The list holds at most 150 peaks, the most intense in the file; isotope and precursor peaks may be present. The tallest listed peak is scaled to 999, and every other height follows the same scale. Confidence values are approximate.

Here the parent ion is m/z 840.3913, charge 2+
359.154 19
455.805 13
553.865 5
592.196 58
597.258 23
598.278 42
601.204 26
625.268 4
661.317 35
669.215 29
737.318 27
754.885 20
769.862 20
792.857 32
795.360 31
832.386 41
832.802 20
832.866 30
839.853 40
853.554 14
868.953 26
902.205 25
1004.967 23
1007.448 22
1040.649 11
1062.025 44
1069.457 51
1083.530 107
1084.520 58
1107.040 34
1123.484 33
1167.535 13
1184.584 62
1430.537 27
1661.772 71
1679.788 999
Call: TQEHTPTPDDHVFR (0.90)
Mods: none
Molecular formula: C72H106N22O25
Precursor error: -1.1 ppm
Matched intensity: 15%
Bond coverage: 5 of 13
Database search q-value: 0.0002
From protein: Inactive carboxypeptidase-like protein X2 (CPXM2, Q8N436)
Neutral mass: 1678.768 Da
Order not fixed by the main ion series: T1-E3, P6-T7, P8-D9, D10-R14
Annotation:
359.154  b3
597.258  b5
661.317  y11^2+
795.360  b7
1007.448  b9
1083.530  y9
1167.535  y10-17
1184.584  y10

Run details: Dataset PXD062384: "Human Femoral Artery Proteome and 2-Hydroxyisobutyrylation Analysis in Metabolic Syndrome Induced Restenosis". Sample organism: Homo sapiens. Protease used: trypsin. Acquired on timsTOF Pro. These are deconvoluted peaks, so an ion of higher charge, the precursor included, can appear at its 1+ m/z.